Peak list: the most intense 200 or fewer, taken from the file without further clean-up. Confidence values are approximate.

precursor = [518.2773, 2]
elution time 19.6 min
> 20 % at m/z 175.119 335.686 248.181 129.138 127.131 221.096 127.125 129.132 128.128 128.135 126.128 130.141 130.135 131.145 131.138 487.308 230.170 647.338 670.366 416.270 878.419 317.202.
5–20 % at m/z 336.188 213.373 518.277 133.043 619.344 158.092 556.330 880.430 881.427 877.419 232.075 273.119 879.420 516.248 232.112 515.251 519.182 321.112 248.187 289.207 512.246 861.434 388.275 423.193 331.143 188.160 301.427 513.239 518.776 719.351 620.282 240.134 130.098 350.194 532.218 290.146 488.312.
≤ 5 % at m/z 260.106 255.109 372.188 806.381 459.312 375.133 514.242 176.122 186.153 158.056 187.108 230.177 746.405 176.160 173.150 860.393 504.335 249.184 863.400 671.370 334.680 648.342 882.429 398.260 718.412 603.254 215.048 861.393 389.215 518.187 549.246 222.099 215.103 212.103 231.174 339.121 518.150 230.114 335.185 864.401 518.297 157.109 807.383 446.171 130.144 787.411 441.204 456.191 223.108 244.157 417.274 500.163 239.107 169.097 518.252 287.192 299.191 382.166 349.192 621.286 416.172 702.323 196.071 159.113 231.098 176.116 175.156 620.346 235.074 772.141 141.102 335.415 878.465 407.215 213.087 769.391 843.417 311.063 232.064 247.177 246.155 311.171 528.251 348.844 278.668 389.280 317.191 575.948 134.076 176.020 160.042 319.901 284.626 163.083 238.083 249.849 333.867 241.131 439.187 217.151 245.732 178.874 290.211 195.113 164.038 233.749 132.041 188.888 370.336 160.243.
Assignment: (tmt)-SVAC(cam)VDR - near certain
Mods: a TMT 6/10/11-plex tag on the N-terminus and carbamidomethylation on C4 | Chemical formula: C39[13C]4H75N12[15N]O14S | Calculated monoisotopic mass: 1034.5382 Da | Share of listed intensity explained: 60% | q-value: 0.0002 | From protein: Cartilage acidic protein 1 (Crtac1, Q8R555) | Position in protein: 180-186 | Organism: Mus musculus | Residues the ladder does not order: none
Peak identities: 175.12 (y1) | 129.14 (reporter) | 127.13 (reporter) | 127.13 (reporter) | 129.13 (reporter) | 128.13 (reporter) | 128.14 (reporter) | 126.13 (reporter) | 130.14 (reporter) | 130.14 (reporter) | 131.15 (reporter) | 131.14 (reporter) | 487.31 (b3) | 230.17 (whole tag) | 647.34 (b4) | 416.27 (b2) | 317.20 (b1) | 518.28 (prec^2) | 133.04 (imm C(cam)) | 619.34 (a4) | 158.09 (y1-17) | 273.12 (y2-17) | 289.21 (a1) | 861.43 (b6) | 388.28 (a2) | 331.14 (int(VAC(cam))) | 518.78 (prec^2+i) | 719.35 (y6) | 620.28 (y5) | 532.22 (y4-17) | 290.15 (y2) | 488.31 (b3+i) | 372.19 (y3-17) | 459.31 (a3) | 375.13 (int(C(cam)VD)) | 746.41 (b5) | 648.34 (b4+i) | 398.26 (b2-18) | 718.41 (a5) | 603.25 (y5-17) | 389.22 (y3) | 549.25 (y4) | 231.17 (whole tag+i) | 157.11 (y1-18) | 446.17 (int(AC(cam)VD)) | 130.14 (reporter) | 417.27 (b2+i) | 621.29 (y5+i) | 702.32 (y6-17) | 620.35 (a4+i) | 843.42 (b6-18) | 389.28 (a2+i) | 290.21 (a1+i)

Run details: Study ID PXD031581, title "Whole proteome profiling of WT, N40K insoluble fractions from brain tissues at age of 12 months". Organism of origin: Mus musculus. Conditions of this sample: run type: fraction series; material: hippocampus; time: 12 months of age; extract: RIPA-insoluble fraction (8 M urea, 2% SDS); tmt mix: wild type and N40K transgenic; fraction: 30. Protein digestion was performed with trypsin. The peptide ions were fragmented by HCD; the mass spectrometer was Q Exactive HF.